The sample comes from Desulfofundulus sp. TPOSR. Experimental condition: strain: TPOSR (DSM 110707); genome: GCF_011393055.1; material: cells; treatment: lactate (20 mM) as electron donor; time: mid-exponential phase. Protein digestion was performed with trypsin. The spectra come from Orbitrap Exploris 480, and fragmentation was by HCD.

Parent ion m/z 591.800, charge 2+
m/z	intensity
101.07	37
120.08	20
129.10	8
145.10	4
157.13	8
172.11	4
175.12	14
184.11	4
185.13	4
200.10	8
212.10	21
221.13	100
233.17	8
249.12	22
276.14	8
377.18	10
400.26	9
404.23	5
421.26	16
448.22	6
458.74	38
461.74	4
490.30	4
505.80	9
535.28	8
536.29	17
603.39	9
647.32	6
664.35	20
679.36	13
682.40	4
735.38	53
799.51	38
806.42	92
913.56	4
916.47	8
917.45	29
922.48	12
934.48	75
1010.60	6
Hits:
  TFQAAQDFVR (99%)
Mods: none; Elemental formula: C53H79N15O16; Calculated monoisotopic mass: 1181.5829 Da; Bonds covered: 7 of 9; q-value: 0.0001; Protein match: Replicative DNA helicase loader DnaI (SAMN02745219_00958, A0A1M6DKZ2); Protein positions: 76-85
Annotation: 221.13 -> a2; 806.42 -> y7; 934.48 -> y8; 735.38 -> y6; 458.74 -> y8-H2O^2; 101.07 -> imm. Q; 917.45 -> y8-NH3; 249.12 -> b2; 120.08 -> imm. F; 664.35 -> y5; 536.29 -> y4; 421.26 -> y3; 175.12 -> y1; 377.18 -> b3; 200.10 -> int QA; 276.14 -> int FQ; 916.47 -> y8-H2O; 448.22 -> b4; 647.32 -> b6; 404.23 -> y3-NH3; 172.11 -> int QA-CO